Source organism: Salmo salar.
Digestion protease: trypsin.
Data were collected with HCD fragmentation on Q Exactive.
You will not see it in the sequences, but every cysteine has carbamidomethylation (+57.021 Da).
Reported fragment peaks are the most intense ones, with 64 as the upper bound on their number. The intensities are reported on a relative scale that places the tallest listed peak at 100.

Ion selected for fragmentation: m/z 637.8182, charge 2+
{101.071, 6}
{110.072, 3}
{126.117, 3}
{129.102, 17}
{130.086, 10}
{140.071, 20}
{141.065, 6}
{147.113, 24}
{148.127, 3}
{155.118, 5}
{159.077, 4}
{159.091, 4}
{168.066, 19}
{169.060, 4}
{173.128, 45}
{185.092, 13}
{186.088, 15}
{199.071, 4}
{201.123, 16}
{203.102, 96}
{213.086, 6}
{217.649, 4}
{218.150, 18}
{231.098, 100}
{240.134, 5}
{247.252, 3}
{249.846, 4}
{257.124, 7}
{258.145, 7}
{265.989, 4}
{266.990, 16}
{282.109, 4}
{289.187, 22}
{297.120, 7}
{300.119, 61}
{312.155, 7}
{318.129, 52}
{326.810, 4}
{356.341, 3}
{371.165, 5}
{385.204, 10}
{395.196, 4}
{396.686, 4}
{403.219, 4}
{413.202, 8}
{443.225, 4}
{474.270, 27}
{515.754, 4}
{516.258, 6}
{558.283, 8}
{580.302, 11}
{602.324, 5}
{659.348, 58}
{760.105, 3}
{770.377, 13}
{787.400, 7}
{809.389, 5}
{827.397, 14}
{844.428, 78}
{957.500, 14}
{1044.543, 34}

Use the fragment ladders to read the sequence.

The neutral mass calculated from the precursor m/z 637.8182 and charge 2+ is 1273.622 Da.

y ladder, read from the C-terminal end, beginning with water plus a proton (19.018):
y1 147.113: +128.095 = K
y2 218.150: +71.037 = A
y3 289.187: +71.037 = A
y5 474.270: +185.083 = maybe A + N, or G + Q; order not shown
y6 602.324: +128.054 = Q
y7 659.348: +57.024 = G
y8 787.400: +128.052 = Q
y9 844.428: +57.028 = G
y11 1044.543: +200.115 = maybe L/I + S, or T + V; order not shown
Difference between MH+ and the last y ion: 230.09 = maybe E + T; order not shown

b series from the N-terminal end, starting value H+ (1.007):
b2 231.098: +230.091 = maybe E + T, or M + V; order not shown
b3 318.129: +87.031 = S

The complement of y 844.428 lies 113.08 from b 318.129: L/I

These singly charged ions give only part of the sequence: [230.091 Da]SLGQGQ[185.083 Da]AAK. Leu and Ile weigh the same, so both are written L.

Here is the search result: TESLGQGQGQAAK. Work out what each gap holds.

TE accounts for the 230.091 gap (calc. 230.090).
GQ accounts for the 185.083 gap (calc. 185.080).
The whole peptide comes to 1273.626 Da, against 1273.622 measured.

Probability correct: 0.99
Fragment annotation: 147.113 -> y1+; 218.150 -> y2+; 289.187 -> y3+; 474.270 -> y5+; 602.324 -> y6+; 659.348 -> y7+; 787.400 -> y8+; 844.428 -> y9+; 1044.543 -> y11+; 231.098 -> b2+; 318.129 -> b3+; 129.102 -> y1-H2O+; 130.086 -> y1-NH3+; 201.123 -> y2-NH3+; 770.377 -> y8-NH3+; 827.397 -> y9-NH3+; 213.086 -> b2-H2O+; 300.119 -> b3-H2O+; 413.202 -> b4-H2O+; 203.102 -> a2+; 186.088 -> internal-GQ; 240.134 -> internal-SLG-H2O; 257.124 -> internal-GQA; 258.145 -> internal-SLG; 371.165 -> internal-GQGQ; 101.071 -> immonium Q